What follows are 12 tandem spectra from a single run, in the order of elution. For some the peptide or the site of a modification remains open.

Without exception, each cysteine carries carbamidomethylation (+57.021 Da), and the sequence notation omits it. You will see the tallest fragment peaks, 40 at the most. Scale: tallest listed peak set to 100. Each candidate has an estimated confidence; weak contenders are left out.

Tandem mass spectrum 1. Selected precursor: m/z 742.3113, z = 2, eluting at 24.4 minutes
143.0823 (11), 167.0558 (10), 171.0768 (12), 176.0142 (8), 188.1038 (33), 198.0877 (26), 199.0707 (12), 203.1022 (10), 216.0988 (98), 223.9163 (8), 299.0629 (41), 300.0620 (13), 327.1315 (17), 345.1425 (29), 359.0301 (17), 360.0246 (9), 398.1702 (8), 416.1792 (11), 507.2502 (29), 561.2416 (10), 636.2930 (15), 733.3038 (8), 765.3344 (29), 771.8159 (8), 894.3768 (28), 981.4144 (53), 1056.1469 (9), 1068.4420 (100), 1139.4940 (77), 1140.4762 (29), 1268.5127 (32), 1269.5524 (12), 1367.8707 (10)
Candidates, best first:
  NTEASSEEESSASR (99%)
Modifications: none
Order not fixed by the main ion series: N1-T2, S10-R14
Peak annotations:
| m/z | ion |
|---|---|
| 507.2502 | y5+ |
| 636.2930 | y6+ |
| 765.3344 | y7+ |
| 894.3768 | y8+ |
| 981.4144 | y9+ |
| 1068.4420 | y10+ |
| 1139.4940 | y11+ |
| 1268.5127 | y12+ |
| 216.0988 | b2+ |
| 345.1425 | b3+ |
| 416.1792 | b4+ |
| 561.2416 | y11-H2O++ |
| 198.0877 | b2-H2O+ |
| 199.0707 | b2-NH3+ |
| 327.1315 | b3-H2O+ |
| 398.1702 | b4-H2O+ |
| 188.1038 | a2+ |
| 733.3038 | precursor-H2O++ |

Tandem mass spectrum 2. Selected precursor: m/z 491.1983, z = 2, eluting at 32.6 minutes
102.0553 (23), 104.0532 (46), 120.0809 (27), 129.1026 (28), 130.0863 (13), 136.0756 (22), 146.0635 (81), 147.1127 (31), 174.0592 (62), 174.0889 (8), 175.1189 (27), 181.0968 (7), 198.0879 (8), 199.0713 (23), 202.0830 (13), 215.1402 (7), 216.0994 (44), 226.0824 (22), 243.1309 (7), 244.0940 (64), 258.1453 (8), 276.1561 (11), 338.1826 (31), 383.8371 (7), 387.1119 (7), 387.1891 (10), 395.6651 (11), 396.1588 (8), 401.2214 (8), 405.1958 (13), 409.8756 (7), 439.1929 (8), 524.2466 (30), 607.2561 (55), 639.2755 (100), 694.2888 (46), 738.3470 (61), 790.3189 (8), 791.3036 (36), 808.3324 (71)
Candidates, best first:
  [Acetyl]-MNSSDEEK (99%)
Modifications: acetylation on the N-terminus
Order not fixed by the main ion series: S4-D5
Peak annotations:
| m/z | ion |
|---|---|
| 147.1127 | y1+ |
| 276.1561 | y2+ |
| 405.1958 | y3+ |
| 607.2561 | y5+ |
| 694.2888 | y6+ |
| 808.3324 | y7+ |
| 174.0592 | b1+ |
| 129.1026 | y1-H2O+ |
| 130.0863 | y1-NH3+ |
| 258.1453 | y2-H2O+ |
| 387.1891 | y3-H2O+ |
| 790.3189 | y7-H2O+ |
| 791.3036 | y7-NH3+ |
| 395.6651 | y7-H2O++ |
| 396.1588 | y7-NH3++ |
| 146.0635 | a1+ |
| 174.0889 | int. NS-CO |
| 202.0830 | int. NS |
| 102.0553 | immonium E |
| 104.0532 | immonium M |

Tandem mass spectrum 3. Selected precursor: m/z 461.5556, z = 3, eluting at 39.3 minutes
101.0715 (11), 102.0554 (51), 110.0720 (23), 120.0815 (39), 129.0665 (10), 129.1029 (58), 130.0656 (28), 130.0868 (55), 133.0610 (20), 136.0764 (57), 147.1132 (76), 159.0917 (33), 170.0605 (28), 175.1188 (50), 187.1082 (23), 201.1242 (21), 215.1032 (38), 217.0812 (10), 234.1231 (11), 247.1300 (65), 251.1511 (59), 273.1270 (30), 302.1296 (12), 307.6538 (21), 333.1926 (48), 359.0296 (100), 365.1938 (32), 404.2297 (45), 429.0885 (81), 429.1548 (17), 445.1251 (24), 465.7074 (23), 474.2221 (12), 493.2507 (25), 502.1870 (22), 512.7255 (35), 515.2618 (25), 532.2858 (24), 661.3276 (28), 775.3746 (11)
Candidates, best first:
  IHNQN[Deamidated]NEQAWK (70%)
  IHNQNN[Deamidated]EQAWK (25%)
The doubt is over which residue is modified.
Peak annotations (first sequence):
| m/z | ion |
|---|---|
| 147.1132 | y1+ |
| 333.1926 | y2+ |
| 404.2297 | y3+ |
| 532.2858 | y4+ |
| 661.3276 | y5+ |
| 775.3746 | y6+ |
| 251.1511 | b2+ |
| 365.1938 | b3+ |
| 493.2507 | b4+ |
| 247.1300 | b4++ |
| 129.1029 | y1-H2O+ |
| 130.0868 | y1-NH3+ |
| 515.2618 | y4-NH3+ |
| 101.0715 | immonium Q |
| 102.0554 | immonium E |
| 110.0720 | immonium H |
| 159.0917 | immonium W |

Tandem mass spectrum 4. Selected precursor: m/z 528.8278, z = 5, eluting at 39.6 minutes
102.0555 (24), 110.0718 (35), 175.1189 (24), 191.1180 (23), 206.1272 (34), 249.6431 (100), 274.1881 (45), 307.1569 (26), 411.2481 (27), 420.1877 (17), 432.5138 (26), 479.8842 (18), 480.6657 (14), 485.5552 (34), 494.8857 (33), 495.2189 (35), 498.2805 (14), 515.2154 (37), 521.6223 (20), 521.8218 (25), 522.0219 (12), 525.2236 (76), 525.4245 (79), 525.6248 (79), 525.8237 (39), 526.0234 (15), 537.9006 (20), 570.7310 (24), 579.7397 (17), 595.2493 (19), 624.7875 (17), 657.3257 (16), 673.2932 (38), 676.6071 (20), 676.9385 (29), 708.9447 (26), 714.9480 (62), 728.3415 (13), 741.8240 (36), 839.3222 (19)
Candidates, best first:
  ERELEECQRN[Deamidated]HEGDEDDSHVR (65%)
  ERELEECQ[Deamidated]RNHEGDEDDSHVR (30%)
The doubt is over which residue is modified.
Peak annotations (first sequence):
| m/z | ion |
|---|---|
| 175.1189 | y1+ |
| 274.1881 | y2+ |
| 411.2481 | y3+ |
| 206.1272 | y3++ |
| 498.2805 | y4+ |
| 249.6431 | y4++ |
| 307.1569 | y5++ |
| 515.2154 | y9++ |
| 579.7397 | y10++ |
| 432.5138 | y11+++ |
| 657.3257 | b5+ |
| 673.2932 | b10++ |
| 741.8240 | b11++ |
| 494.8857 | b11+++ |
| 537.9006 | b12+++ |
| 595.2493 | b14+++ |
| 676.6071 | b16+++ |
| 714.9480 | b17+++ |
| 420.1877 | y7-H2O++ |
| 570.7310 | y10-H2O++ |
| 102.0555 | a1+ |
| 525.2236 | precursor-H2O^5 |
| 525.4245 | precursor-NH3^5 |
| 110.0718 | immonium H |
| 495.2189 | b11+++ isotope |
| 525.6248 | precursor-NH3^5 isotope |
| 525.8237 | precursor-NH3^5 2nd isotope |
| 526.0234 | precursor-NH3^5 3rd isotope |
| 676.9385 | b16+++ isotope |

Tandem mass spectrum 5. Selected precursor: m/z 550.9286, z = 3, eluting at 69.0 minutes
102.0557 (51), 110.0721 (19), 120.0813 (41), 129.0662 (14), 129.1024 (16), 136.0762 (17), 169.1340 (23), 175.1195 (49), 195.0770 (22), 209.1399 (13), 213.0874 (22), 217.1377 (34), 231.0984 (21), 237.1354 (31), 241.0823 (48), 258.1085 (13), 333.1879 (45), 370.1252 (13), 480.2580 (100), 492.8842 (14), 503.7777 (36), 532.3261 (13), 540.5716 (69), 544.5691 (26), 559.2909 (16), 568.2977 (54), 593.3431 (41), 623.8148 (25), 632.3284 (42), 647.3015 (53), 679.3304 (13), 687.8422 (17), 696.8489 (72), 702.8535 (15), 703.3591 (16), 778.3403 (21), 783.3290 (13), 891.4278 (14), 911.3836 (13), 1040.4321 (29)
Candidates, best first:
  EEEQERQELFASR (99%)
Modifications: none
Order not fixed by the main ion series: R6-E8, A11-S12
Peak annotations:
| m/z | ion |
|---|---|
| 175.1195 | y1+ |
| 333.1879 | y3+ |
| 480.2580 | y4+ |
| 593.3431 | y5+ |
| 503.7777 | y8++ |
| 568.2977 | y9++ |
| 632.3284 | y10++ |
| 696.8489 | y11++ |
| 559.2909 | y9-H2O++ |
| 623.8148 | y10-NH3++ |
| 687.8422 | y11-H2O++ |
| 241.0823 | b2-H2O+ |
| 370.1252 | b3-H2O+ |
| 783.3290 | b6-H2O+ |
| 911.3836 | b7-H2O+ |
| 1040.4321 | b8-H2O+ |
| 102.0557 | a1+ |
| 231.0984 | a2+ |
| 258.1085 | int. EQ |
| 120.0813 | immonium F |

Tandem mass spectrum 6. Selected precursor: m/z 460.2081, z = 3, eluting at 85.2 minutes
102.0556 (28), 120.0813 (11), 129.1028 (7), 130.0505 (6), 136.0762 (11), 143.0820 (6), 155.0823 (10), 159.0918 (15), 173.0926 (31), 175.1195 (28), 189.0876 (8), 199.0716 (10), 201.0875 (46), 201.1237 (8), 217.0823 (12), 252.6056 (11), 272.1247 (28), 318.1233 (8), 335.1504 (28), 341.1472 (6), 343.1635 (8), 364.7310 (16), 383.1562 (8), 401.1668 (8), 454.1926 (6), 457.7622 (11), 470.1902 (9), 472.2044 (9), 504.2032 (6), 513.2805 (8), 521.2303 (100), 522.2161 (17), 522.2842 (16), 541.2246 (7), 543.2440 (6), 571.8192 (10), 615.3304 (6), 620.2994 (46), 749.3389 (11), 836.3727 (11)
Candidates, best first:
  AEAEAASEVWCR (99%)
Modifications: only the fixed ones
Order not fixed by the main ion series: A1-E2
Peak annotations:
| m/z | ion |
|---|---|
| 175.1195 | y1+ |
| 335.1504 | y2+ |
| 521.2303 | y3+ |
| 620.2994 | y4+ |
| 749.3389 | y5+ |
| 836.3727 | y6+ |
| 201.0875 | b2+ |
| 272.1247 | b3+ |
| 401.1668 | b4+ |
| 472.2044 | b5+ |
| 543.2440 | b6+ |
| 318.1233 | y2-NH3+ |
| 504.2032 | y3-NH3+ |
| 252.6056 | y3-NH3++ |
| 383.1562 | b4-H2O+ |
| 454.1926 | b5-H2O+ |
| 173.0926 | a2+ |
| 143.0820 | int. AA |
| 189.0876 | int. SE-CO |
| 199.0716 | int. SE-H2O |
| 217.0823 | int. SE |
| 343.1635 | int. AEAA |
| 102.0556 | immonium E |
| 159.0918 | immonium W |

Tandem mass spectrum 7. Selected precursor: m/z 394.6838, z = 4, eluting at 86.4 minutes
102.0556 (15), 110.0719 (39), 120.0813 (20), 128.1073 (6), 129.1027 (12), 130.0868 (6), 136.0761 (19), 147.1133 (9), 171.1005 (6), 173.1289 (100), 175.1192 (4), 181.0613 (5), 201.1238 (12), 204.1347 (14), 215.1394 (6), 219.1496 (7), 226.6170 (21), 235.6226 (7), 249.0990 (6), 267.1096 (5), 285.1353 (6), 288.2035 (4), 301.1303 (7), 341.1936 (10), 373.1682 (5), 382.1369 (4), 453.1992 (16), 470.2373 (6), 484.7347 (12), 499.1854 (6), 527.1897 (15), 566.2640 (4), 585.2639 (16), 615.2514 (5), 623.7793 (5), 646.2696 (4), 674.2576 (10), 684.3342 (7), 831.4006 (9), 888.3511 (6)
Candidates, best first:
  SLEN[Deamidated]YHFVDEHGK (99%)
Modifications: deamidation on N4
Order not fixed by the main ion series: S1-L2
Peak annotations:
| m/z | ion |
|---|---|
| 147.1133 | y1+ |
| 204.1347 | y2+ |
| 341.1936 | y3+ |
| 171.1005 | y3++ |
| 470.2373 | y4+ |
| 235.6226 | y4++ |
| 585.2639 | y5+ |
| 684.3342 | y6+ |
| 831.4006 | y7+ |
| 484.7347 | y8++ |
| 566.2640 | y9++ |
| 623.7793 | y10++ |
| 201.1238 | b2+ |
| 129.1027 | y1-H2O+ |
| 130.0868 | y1-NH3+ |
| 226.6170 | y4-H2O++ |
| 173.1289 | a2+ |
| 249.0990 | int. EH-H2O |
| 267.1096 | int. EH |
| 285.1353 | int. HF |
| 301.1303 | int. YH |
| 382.1369 | int. DEH |
| 102.0556 | immonium E |
| 110.0719 | immonium H |
| 120.0813 | immonium F |
| 136.0761 | immonium Y |

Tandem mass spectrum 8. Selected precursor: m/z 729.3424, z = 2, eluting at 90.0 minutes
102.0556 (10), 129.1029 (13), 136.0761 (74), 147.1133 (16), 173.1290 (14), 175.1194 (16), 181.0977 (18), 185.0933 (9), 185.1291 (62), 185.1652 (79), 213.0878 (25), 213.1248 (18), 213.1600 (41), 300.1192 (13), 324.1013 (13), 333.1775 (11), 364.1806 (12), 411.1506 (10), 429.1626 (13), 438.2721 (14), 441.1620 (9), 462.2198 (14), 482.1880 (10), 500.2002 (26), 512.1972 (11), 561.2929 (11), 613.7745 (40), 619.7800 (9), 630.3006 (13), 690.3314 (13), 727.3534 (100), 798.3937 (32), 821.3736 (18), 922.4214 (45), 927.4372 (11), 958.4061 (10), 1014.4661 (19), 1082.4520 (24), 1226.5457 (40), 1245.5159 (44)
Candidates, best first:
  IVYCTMEVEGEK (90%)
Modifications: only the fixed ones
Order not fixed by the main ion series: I1-V2, G10-E11
Peak annotations:
| m/z | ion |
|---|---|
| 147.1133 | y1+ |
| 333.1775 | y3+ |
| 462.2198 | y4+ |
| 561.2929 | y5+ |
| 690.3314 | y6+ |
| 821.3736 | y7+ |
| 922.4214 | y8+ |
| 1082.4520 | y9+ |
| 1245.5159 | y10+ |
| 213.1600 | b2+ |
| 129.1029 | y1-H2O+ |
| 185.1652 | a2+ |
| 102.0556 | immonium E |
| 136.0761 | immonium Y |

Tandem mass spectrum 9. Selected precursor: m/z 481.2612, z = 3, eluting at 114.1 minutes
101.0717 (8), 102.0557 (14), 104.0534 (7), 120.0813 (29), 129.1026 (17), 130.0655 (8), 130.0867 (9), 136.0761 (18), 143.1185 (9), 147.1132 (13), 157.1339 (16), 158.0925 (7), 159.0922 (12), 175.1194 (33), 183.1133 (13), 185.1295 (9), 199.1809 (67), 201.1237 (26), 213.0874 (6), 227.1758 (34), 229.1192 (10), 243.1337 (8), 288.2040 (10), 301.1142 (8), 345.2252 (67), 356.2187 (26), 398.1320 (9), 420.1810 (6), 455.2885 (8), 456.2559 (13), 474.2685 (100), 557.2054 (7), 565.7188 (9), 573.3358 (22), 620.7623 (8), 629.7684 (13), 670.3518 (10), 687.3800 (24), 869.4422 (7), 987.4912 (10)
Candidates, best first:
  LIEVN[Deamidated]GQNVEGLR (90%)
  LIEVNGQ[Deamidated]NVEGLR (5%)
The doubt is over which residue is modified.
Modifications: deamidation on N5
Order not fixed by the main ion series: N5-Q7
Peak annotations (first sequence):
| m/z | ion |
|---|---|
| 175.1194 | y1+ |
| 288.2040 | y2+ |
| 345.2252 | y3+ |
| 474.2685 | y4+ |
| 573.3358 | y5+ |
| 687.3800 | y6+ |
| 987.4912 | y9+ |
| 227.1758 | b2+ |
| 356.2187 | b3+ |
| 455.2885 | b4+ |
| 869.4422 | b8+ |
| 158.0925 | y1-NH3+ |
| 456.2559 | y4-H2O+ |
| 670.3518 | y6-NH3+ |
| 199.1809 | a2+ |
| 201.1237 | int. EV-CO |
| 229.1192 | int. EV |
| 243.1337 | int. IE |
| 301.1142 | int. N[Deamidated]GQ |
| 101.0717 | immonium Q |
| 102.0557 | immonium E |

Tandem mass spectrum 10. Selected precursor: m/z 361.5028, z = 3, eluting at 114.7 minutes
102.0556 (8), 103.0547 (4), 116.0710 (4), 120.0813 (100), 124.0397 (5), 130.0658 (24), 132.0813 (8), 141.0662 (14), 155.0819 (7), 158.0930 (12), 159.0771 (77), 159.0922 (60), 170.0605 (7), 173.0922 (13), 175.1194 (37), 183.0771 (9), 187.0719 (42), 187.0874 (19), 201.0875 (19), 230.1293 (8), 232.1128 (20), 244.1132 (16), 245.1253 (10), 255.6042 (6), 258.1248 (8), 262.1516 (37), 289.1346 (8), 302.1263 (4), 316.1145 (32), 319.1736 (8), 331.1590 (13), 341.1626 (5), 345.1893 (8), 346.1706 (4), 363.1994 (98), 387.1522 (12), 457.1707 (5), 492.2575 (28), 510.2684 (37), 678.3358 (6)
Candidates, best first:
  DAEAWFTSR (99%)
Modifications: none
Order not fixed by the main ion series: D1-A2
Peak annotations:
| m/z | ion |
|---|---|
| 175.1194 | y1+ |
| 262.1516 | y2+ |
| 363.1994 | y3+ |
| 510.2684 | y4+ |
| 187.0719 | b2+ |
| 316.1145 | b3+ |
| 387.1522 | b4+ |
| 158.0930 | y1-NH3+ |
| 245.1253 | y2-NH3+ |
| 345.1893 | y3-H2O+ |
| 346.1706 | y3-NH3+ |
| 492.2575 | y4-H2O+ |
| 678.3358 | y5-H2O+ |
| 159.0771 | a2+ |
| 173.0922 | int. AE-CO |
| 183.0771 | int. AE-H2O |
| 201.0875 | int. AE |
| 230.1293 | int. AW-CO |
| 258.1248 | int. AW |
| 102.0556 | immonium E |
| 120.0813 | immonium F |
| 159.0922 | immonium W |

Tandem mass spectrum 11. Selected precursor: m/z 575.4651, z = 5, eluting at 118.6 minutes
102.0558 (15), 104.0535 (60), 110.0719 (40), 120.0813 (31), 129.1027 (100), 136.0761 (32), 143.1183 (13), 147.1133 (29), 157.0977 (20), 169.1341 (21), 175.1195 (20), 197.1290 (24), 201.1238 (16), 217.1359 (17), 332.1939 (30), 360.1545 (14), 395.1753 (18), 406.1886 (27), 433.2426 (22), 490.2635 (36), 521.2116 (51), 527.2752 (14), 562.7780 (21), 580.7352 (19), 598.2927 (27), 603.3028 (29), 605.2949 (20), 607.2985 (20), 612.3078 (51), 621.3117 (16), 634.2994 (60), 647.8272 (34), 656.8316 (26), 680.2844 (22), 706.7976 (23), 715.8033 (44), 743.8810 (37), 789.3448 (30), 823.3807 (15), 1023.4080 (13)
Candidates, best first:
  VPFDAATLHTSTAMAAQHGMDDDGTGQK (90%)
Modifications: none
Order not fixed by the main ion series: V1-P2, F3-T10, S11-T12, A16-Q17, G19-D22, G26-Q27
Peak annotations:
| m/z | ion |
|---|---|
| 147.1133 | y1+ |
| 332.1939 | y3+ |
| 433.2426 | y4+ |
| 490.2635 | y5+ |
| 605.2949 | y6+ |
| 1023.4080 | y10+ |
| 580.7352 | y11++ |
| 680.2844 | y13++ |
| 715.8033 | y14++ |
| 197.1290 | b2+ |
| 527.2752 | b10++ |
| 621.3117 | b12++ |
| 656.8316 | b13++ |
| 129.1027 | y1-H2O+ |
| 706.7976 | y14-H2O++ |
| 612.3078 | b12-H2O++ |
| 647.8272 | b13-H2O++ |
| 169.1341 | a2+ |
| 360.1545 | int. PFD |
| 104.0535 | immonium M |
| 110.0719 | immonium H |
| 120.0813 | immonium F |

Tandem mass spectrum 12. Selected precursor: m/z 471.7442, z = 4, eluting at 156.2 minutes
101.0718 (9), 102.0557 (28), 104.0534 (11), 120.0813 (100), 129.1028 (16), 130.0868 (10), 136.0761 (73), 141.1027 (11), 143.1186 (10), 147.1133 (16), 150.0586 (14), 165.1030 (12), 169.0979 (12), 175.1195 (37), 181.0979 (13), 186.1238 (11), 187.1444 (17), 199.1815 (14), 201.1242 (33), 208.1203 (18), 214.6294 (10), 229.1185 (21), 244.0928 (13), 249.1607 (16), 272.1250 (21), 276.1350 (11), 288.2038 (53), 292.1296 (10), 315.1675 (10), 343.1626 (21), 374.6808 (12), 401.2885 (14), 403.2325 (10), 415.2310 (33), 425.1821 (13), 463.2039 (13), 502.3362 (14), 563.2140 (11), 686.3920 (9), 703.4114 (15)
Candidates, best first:
  FQDGDLTLYQSNTILR (90%)
Modifications: none
Order not fixed by the main ion series: F1-Q2, D3-D5, L6-Q10, S11-N12
Peak annotations:
| m/z | ion |
|---|---|
| 175.1195 | y1+ |
| 288.2038 | y2+ |
| 401.2885 | y3+ |
| 502.3362 | y4+ |
| 703.4114 | y6+ |
| 276.1350 | b2+ |
| 563.2140 | b5+ |
| 686.3920 | y6-NH3+ |
| 201.1242 | int. DL-CO |
| 229.1185 | int. DL |
| 244.0928 | int. QD |
| 292.1296 | int. YQ |
| 101.0718 | immonium Q |
| 120.0813 | immonium F |
| 136.0761 | immonium Y |

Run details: The sample is from Homo sapiens. Sample conditions: material: colorectal tissue, microdissected cells (FFPE); clinical group: adenoma. The proteins had been digested by trypsin. Fragment ions were generated by HCD.